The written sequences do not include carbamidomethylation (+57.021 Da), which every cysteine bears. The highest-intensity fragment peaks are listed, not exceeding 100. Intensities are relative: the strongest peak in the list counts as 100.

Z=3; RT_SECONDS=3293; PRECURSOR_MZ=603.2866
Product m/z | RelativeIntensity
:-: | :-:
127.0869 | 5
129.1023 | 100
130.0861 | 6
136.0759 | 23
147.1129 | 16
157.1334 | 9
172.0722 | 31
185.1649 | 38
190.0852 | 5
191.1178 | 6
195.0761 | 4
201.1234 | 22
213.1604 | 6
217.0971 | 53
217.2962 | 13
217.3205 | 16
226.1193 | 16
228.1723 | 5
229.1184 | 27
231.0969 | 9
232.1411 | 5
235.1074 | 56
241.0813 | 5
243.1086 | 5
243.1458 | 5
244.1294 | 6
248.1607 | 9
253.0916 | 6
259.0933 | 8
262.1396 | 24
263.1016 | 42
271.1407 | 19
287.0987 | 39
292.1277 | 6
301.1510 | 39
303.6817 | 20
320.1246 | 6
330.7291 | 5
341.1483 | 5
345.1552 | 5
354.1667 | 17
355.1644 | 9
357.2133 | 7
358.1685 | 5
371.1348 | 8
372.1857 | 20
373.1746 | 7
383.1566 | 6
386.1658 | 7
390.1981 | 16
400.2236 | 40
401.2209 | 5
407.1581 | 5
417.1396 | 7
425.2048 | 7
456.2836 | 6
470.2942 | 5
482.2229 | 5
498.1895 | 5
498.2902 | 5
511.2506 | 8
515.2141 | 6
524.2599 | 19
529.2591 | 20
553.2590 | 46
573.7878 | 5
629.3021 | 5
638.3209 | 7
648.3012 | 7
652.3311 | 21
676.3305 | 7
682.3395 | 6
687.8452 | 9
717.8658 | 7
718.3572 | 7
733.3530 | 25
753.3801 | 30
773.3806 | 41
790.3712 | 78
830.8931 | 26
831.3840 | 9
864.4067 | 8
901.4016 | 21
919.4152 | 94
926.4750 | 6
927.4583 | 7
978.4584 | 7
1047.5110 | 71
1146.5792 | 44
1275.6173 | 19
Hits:
1) FDGNVEVKEGGFEVN(-nh3)GK 0.70
2) anything else 0.30
Observed mass: 1806.838 Da
Peak annotations: y1-H2O+ 129.1023, y1-NH3+ 130.0861, y1+ 147.1129, internal GN 172.0722, internal VE-CO 201.1234, internal VK 228.1723, internal VE 229.1184, a2+ 235.1074, b2+ 263.1016, internal GNV 271.1407, internal DGN 287.0987, a3+ 292.1277, y3+ 301.1510, b3+ 320.1246, internal EVK 357.2133, internal KEGG 372.1857, internal EVN(-nh3)G 383.1566, internal DGNV 386.1658, y4+ 400.2236, b4-NH3+ 417.1396, internal VEVK 456.2836, y5-H2O+ 511.2506, y10++ 524.2599, y5+ 529.2591, y11++ 573.7878, y12-H2O++ 629.3021, y12++ 638.3209, y6+ 676.3305, y13++ 687.8452, y7+ 733.3530, y15++ 773.3806, y8+ 790.3712, y16++ 830.8931, b16++ 831.3840, y9-H2O+ 901.4016, y9+ 919.4152, y10+ 1047.5110, y11+ 1146.5792, y12+ 1275.6173

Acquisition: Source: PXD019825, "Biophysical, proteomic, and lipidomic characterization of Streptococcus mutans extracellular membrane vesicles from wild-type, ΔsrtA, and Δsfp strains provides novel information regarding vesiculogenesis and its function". The sample derives from Streptococcus mutans serotype C. Sample conditions: material: cytoplasmic membrane; medium: Terleckyj defined medium; genotype: wild type. Protein digestion was performed with trypsin. Instrument | Q Exactive HF.